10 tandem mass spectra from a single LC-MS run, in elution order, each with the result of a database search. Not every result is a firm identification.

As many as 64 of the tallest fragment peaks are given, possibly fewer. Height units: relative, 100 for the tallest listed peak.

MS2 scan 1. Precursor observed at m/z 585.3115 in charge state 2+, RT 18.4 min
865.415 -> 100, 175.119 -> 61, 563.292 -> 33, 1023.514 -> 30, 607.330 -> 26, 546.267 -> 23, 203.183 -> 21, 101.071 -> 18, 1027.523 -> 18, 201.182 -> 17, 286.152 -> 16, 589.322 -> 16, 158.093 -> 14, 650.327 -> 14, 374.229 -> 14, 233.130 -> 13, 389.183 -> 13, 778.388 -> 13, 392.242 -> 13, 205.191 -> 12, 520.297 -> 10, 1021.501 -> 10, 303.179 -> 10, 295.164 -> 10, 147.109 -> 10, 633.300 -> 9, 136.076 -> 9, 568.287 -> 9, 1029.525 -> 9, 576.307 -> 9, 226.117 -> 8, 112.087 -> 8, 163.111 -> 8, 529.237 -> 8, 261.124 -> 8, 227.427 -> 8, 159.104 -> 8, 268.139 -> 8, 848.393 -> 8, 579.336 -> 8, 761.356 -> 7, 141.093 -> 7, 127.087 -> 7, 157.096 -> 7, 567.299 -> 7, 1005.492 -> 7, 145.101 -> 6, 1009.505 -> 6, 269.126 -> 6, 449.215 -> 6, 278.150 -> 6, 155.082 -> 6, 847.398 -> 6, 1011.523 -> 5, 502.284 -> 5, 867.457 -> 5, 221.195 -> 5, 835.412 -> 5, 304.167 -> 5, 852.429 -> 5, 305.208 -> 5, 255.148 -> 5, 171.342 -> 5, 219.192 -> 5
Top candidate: (itraq8)-SQSPYQR
Estimated probability: 65%
Ions assigned: 175.119 [y1]; 303.179 [y2]; 563.292 [y4]; 650.327 [y5]; 778.388 [y6]; 392.242 [b1]; 520.297 [b2]; 607.330 [b3]; 867.457 [b5]; 158.093 [y1-NH3]; 286.152 [y2-NH3]; 449.215 [y3-NH3]; 546.267 [y4-NH3]; 633.300 [y5-NH3]; 761.356 [y6-NH3]; 502.284 [b2-H2O]; 589.322 [b3-H2O]; 579.336 [a3]; 576.307 [precursor-H2O^2]; 389.183 [internal PYQ]; 101.071 [imm(Q)]; 112.087 [imm(R-NH3)]; 136.076 [imm(Y)]

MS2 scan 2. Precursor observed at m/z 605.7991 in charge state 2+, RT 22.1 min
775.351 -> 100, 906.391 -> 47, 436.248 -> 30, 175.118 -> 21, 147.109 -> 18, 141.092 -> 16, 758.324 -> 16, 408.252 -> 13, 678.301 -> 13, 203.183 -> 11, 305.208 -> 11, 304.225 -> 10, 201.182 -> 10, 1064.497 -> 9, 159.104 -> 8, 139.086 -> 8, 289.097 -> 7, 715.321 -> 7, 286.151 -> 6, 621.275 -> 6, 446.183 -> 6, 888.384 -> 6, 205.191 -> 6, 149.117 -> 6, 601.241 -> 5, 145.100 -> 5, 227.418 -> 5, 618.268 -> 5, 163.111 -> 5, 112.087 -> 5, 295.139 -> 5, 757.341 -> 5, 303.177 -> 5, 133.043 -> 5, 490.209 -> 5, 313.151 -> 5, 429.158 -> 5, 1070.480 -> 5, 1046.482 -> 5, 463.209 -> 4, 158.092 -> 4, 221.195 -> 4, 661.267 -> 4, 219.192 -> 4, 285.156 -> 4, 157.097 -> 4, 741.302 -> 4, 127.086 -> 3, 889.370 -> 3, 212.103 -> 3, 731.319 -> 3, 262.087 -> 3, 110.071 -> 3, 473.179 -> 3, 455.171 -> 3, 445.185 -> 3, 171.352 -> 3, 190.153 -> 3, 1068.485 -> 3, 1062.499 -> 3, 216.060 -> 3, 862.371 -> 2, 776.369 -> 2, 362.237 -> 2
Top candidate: (itraq8)-MPGGTC(cam)QR
Estimated probability: 90%
Ions assigned: 175.118 [y1]; 303.177 [y2]; 463.209 [y3]; 621.275 [y5]; 678.301 [y6]; 775.351 [y7]; 436.248 [b1]; 158.092 [y1-NH3]; 286.151 [y2-NH3]; 446.183 [y3-NH3]; 661.267 [y6-NH3]; 757.341 [y7-H2O]; 758.324 [y7-NH3]; 408.252 [a1]; 212.103 [internal PGG]; 262.087 [internal TC(cam)]; 289.097 [internal C(cam)Q]; 313.151 [internal PGGT]; 473.179 [internal PGGTC(cam)]; 601.241 [internal PGGTC(cam)Q]; 112.087 [imm(R-NH3)]; 133.043 [imm(C(cam))]

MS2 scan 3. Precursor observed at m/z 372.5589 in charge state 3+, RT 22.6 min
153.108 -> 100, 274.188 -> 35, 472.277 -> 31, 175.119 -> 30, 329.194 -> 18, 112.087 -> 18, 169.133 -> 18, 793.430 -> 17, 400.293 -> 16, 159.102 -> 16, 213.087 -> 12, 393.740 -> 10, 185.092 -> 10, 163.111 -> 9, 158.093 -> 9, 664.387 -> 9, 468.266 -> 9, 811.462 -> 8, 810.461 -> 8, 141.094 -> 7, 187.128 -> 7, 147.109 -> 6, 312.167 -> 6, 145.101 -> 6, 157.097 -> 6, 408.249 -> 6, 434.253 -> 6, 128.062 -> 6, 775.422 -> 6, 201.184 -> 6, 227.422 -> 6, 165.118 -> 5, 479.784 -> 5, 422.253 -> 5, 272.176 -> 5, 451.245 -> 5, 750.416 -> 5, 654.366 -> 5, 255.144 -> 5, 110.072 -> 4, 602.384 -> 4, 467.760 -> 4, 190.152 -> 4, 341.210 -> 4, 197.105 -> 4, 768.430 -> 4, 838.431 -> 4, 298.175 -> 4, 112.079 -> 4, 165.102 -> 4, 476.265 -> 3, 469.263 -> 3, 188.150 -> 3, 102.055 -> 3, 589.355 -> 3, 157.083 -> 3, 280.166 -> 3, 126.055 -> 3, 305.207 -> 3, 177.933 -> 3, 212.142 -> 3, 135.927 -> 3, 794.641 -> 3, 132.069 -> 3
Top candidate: unidentified

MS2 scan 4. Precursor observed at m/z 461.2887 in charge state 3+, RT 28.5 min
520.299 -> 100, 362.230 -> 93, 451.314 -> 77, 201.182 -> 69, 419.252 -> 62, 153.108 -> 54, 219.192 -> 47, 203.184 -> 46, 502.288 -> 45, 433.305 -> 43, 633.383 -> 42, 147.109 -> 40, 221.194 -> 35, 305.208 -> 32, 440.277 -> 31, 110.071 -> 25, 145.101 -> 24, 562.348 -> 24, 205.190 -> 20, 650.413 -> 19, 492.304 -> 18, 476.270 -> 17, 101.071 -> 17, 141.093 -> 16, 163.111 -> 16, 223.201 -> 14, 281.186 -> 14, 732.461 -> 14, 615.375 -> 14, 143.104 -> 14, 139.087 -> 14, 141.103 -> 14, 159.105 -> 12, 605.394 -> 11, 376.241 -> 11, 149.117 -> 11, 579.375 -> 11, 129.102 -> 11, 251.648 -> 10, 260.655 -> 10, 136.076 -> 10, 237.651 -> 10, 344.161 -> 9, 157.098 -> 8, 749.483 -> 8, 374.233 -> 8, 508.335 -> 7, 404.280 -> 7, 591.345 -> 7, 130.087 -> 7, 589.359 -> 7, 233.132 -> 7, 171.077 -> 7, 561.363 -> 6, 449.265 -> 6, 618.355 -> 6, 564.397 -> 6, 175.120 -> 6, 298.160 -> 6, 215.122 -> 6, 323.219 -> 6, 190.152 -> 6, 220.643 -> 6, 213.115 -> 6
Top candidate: (itraq8)-NTLVAQK(itraq8)
Estimated probability: 95%
Ions assigned: 451.314 [y1]; 579.375 [y2]; 650.413 [y3]; 749.483 [y4]; 419.252 [b1]; 520.299 [b2]; 633.383 [b3]; 732.461 [b4]; 433.305 [y1-H2O]; 561.363 [y2-H2O]; 562.348 [y2-NH3]; 502.288 [b2-H2O]; 615.375 [b3-H2O]; 492.304 [a2]; 605.394 [a3]; 101.071 [imm(Q)]

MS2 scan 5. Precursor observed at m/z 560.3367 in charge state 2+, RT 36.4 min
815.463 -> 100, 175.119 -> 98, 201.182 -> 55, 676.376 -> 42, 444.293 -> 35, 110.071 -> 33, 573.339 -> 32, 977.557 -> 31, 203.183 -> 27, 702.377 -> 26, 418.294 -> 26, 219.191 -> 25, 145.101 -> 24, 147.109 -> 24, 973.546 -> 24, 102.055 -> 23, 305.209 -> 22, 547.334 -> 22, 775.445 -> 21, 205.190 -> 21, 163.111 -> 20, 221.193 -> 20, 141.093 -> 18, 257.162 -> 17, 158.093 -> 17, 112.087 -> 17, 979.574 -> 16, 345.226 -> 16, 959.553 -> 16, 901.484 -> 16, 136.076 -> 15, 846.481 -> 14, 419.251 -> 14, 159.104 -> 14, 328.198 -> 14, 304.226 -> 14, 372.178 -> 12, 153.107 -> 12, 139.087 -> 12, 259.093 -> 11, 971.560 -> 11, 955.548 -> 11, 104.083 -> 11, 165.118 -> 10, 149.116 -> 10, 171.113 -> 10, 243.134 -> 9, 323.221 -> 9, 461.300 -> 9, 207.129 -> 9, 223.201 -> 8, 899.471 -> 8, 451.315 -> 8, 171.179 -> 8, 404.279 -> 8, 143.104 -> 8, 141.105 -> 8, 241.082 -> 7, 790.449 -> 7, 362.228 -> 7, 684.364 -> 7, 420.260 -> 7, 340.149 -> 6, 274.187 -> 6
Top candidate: (itraq8)-LEEVAVR
Estimated probability: 90%
Ions assigned: 175.119 [y1]; 274.187 [y2]; 345.226 [y3]; 444.293 [y4]; 573.339 [y5]; 702.377 [y6]; 418.294 [b1]; 547.334 [b2]; 676.376 [b3]; 775.445 [b4]; 846.481 [b5]; 158.093 [y1-NH3]; 257.162 [y2-NH3]; 328.198 [y3-NH3]; 684.364 [y6-H2O]; 102.055 [imm(E)]; 112.087 [imm(R-NH3)]

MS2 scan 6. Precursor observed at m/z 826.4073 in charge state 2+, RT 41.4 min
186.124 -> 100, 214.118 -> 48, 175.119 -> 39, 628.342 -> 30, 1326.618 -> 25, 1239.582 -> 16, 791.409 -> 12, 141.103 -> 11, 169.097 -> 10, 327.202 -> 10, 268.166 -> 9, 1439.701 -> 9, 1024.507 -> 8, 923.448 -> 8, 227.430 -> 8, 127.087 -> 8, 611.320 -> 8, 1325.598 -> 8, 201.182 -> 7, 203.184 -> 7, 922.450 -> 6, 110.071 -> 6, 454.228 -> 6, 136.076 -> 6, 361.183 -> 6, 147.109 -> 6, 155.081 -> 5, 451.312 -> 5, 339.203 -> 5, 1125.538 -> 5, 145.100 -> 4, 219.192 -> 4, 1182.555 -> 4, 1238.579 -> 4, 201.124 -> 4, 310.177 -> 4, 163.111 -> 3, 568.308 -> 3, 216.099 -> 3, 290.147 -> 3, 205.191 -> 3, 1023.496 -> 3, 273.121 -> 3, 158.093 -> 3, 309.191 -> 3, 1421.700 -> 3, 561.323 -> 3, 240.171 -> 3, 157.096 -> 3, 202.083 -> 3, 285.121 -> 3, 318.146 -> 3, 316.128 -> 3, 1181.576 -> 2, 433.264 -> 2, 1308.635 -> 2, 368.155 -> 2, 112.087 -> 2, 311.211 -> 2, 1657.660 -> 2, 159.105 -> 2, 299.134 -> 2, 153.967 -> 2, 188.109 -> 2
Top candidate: none found

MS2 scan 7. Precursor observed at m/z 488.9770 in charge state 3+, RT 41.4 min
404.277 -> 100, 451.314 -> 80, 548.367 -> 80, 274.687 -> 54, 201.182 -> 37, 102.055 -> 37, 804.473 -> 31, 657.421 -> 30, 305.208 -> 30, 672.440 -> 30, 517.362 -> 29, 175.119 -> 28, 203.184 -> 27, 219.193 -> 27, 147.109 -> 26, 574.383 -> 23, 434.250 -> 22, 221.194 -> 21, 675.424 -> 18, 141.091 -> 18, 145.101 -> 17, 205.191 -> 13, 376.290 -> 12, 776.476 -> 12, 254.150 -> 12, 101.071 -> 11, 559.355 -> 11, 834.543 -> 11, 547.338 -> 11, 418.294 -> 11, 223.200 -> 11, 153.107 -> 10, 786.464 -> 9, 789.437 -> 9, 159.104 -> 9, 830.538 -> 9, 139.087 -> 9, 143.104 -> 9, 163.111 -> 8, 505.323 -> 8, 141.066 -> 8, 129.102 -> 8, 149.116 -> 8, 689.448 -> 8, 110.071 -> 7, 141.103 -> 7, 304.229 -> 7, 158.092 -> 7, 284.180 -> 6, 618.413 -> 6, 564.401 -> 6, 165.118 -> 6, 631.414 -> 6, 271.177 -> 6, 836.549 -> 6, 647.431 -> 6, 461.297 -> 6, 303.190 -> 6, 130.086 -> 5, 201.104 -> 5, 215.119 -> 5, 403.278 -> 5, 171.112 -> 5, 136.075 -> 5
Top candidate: (itraq8)-VLGTELPK(itraq8)
Estimated probability: 95%
Ions assigned: 451.314 [y1]; 548.367 [y2]; 274.687 [y2^2]; 404.277 [b1]; 517.362 [b2]; 574.383 [b3]; 675.424 [b4]; 804.473 [b5]; 657.421 [b4-H2O]; 786.464 [b5-H2O]; 647.431 [a4]; 776.476 [a5]; 171.112 [internal LG]; 102.055 [imm(E)]; 305.208 [cleaved tag]

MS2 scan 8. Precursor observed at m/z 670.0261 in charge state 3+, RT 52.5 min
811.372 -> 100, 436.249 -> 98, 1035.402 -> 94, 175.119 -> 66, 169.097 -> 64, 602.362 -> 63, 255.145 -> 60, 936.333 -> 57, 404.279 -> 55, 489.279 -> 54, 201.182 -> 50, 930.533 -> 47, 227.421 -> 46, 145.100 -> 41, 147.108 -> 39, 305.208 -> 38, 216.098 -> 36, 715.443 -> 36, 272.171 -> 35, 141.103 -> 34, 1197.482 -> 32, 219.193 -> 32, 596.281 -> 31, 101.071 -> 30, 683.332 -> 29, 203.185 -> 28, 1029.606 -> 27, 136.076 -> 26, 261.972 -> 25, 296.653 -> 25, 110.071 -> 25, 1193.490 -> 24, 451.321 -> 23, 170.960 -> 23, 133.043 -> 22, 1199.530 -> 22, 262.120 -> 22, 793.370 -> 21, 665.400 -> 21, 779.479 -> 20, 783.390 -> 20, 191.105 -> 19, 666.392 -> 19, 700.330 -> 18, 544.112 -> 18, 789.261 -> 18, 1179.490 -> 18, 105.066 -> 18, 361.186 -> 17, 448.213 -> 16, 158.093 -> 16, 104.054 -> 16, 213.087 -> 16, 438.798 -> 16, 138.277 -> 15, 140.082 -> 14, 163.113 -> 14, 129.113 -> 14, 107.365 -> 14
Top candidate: (itraq8)-MC(cam)SQPAVSQLLSNIR
Estimated probability: 98%
Ions assigned: 175.119 [y1]; 489.279 [y4]; 602.362 [y5]; 715.443 [y6]; 930.533 [y8]; 1029.606 [y9]; 436.249 [b1]; 596.281 [b2]; 811.372 [b4]; 158.093 [y1-NH3]; 793.370 [b4-H2O]; 101.071 [imm(Q)]; 104.054 [imm(M)]; 129.113 [imm(R)]; 133.043 [imm(C(cam))]

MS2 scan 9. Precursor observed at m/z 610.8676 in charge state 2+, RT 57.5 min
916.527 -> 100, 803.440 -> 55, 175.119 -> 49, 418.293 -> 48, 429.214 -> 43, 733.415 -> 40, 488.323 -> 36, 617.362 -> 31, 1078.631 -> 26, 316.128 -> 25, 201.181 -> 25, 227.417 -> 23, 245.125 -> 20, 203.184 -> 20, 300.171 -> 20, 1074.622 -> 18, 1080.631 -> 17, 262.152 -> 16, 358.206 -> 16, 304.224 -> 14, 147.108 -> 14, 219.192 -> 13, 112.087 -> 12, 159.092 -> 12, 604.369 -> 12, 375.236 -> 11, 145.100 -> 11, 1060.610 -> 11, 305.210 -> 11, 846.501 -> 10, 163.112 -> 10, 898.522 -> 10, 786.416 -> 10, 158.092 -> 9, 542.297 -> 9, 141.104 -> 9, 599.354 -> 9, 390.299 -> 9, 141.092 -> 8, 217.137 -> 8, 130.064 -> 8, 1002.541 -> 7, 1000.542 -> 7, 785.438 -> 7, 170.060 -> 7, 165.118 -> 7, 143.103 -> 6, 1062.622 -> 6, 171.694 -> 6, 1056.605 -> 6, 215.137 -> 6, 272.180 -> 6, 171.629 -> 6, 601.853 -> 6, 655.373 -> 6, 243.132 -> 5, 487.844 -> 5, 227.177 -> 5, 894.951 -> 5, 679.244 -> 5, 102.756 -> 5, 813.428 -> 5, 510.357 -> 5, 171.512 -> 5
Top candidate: (itraq8)-LWEILSR
Estimated probability: 90%
Ions assigned: 175.119 [y1]; 262.152 [y2]; 375.236 [y3]; 488.323 [y4]; 617.362 [y5]; 803.440 [y6]; 418.293 [b1]; 604.369 [b2]; 733.415 [b3]; 846.501 [b4]; 158.092 [y1-NH3]; 245.125 [y2-NH3]; 358.206 [y3-NH3]; 599.354 [y5-H2O]; 785.438 [y6-H2O]; 786.416 [y6-NH3]; 390.299 [a1]; 601.853 [precursor-H2O^2]; 215.137 [internal EI-CO]; 227.177 [internal IL]; 243.132 [internal EI]; 316.128 [internal WE]; 429.214 [internal WEI]; 542.297 [internal WEIL]; 112.087 [imm(R-NH3)]; 159.092 [imm(W)]

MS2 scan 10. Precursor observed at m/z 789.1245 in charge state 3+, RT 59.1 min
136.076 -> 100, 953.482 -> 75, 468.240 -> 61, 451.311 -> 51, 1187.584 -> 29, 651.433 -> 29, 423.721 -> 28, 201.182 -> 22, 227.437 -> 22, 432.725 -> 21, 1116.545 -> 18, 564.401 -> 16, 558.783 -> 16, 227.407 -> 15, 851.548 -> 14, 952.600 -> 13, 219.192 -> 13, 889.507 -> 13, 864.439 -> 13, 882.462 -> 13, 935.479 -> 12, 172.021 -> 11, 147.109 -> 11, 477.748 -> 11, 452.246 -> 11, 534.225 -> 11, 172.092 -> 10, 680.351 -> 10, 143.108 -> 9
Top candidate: (itraq8)-M(ox)VETTAYALLTSLSLK(itraq8)
Estimated probability: 99%
Ions assigned: 451.311 [y1]; 564.401 [y2]; 651.433 [y3]; 851.548 [y5]; 952.600 [y6]; 452.246 [b1]; 680.351 [b3]; 882.462 [b5]; 953.482 [b6]; 1116.545 [b7]; 1187.584 [b8]; 864.439 [b5-H2O]; 935.479 [b6-H2O]; 136.076 [imm(Y)]

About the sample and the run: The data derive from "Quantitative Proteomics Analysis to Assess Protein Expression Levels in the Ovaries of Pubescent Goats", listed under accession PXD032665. Source species: Capra hircus. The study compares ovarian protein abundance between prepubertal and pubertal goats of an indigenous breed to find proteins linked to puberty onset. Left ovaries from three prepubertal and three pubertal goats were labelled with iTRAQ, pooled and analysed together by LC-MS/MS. The sample was digested using trypsin. Instrument | Q Exactive HF.